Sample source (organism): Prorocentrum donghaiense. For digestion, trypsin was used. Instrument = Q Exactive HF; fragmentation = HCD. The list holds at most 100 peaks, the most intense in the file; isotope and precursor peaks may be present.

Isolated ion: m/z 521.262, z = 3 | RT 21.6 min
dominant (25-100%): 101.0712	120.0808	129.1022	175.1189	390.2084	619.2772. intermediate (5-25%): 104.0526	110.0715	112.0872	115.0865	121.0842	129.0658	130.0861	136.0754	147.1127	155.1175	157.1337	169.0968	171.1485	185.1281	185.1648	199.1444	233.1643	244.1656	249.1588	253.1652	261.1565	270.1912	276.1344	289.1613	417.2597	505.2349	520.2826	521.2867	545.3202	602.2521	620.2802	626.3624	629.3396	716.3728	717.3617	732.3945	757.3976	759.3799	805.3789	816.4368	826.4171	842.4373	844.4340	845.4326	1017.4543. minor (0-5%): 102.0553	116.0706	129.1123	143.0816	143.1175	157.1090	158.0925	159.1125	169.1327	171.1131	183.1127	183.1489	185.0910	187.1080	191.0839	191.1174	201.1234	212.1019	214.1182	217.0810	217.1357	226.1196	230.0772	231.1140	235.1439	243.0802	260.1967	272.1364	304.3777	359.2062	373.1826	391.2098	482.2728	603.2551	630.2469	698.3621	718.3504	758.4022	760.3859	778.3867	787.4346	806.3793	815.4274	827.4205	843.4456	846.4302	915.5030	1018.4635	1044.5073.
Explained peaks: {"175.1189": "y1", "289.1613": "y2", "390.2084": "y3", "505.2349": "y4", "619.2772": "y5", "718.3504": "y6", "805.3789": "y7", "1017.4543": "y9", "717.3617": "y12(2+)", "129.0658": "b2", "276.1344": "b3", "545.3202": "b5", "757.3976": "b7", "844.4340": "b8", "157.1090": "y1-18", "158.0925": "y1-17", "272.1364": "y2-17", "373.1826": "y3-17", "602.2521": "y5-17", "826.4171": "b8-18", "101.0712": "a2", "816.4368": "a8", "159.1125": "int(SV-28)", "169.0968": "int(SV-18)", "187.1080": "int(SV)", "214.1182": "int(VN)", "217.0810": "int(DT)", "230.0772": "int(ND)", "270.1912": "int(LR)", "417.2597": "int(FLR)", "482.2728": "int(LRPD)", "112.0872": "imm. R-17", "120.0808": "imm. F", "129.1123": "imm. R", "121.0842": "imm. F+i", "391.2098": "y3+i", "603.2551": "y5-17+i", "620.2802": "y5+i", "758.4022": "b7+i", "806.3793": "y7+i", "827.4205": "b8-18+i", "845.4326": "b8+i", "846.4302": "b8+2i", "1018.4635": "y9+i"}
Proposed peptides:
- GAFLRPDSVNDTNR	0.99
Molecular formula: C65H104N22O23
Explained intensity: 58%
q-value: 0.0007
Protein match: N-acetyl-gamma-glutamyl-phosphate reductase dimerisation domain-containing protein (PCOR1329_LOCUS21426, A0ABN9RNN5)
Protein positions: 72-85
Observed mass: 1560.764 Da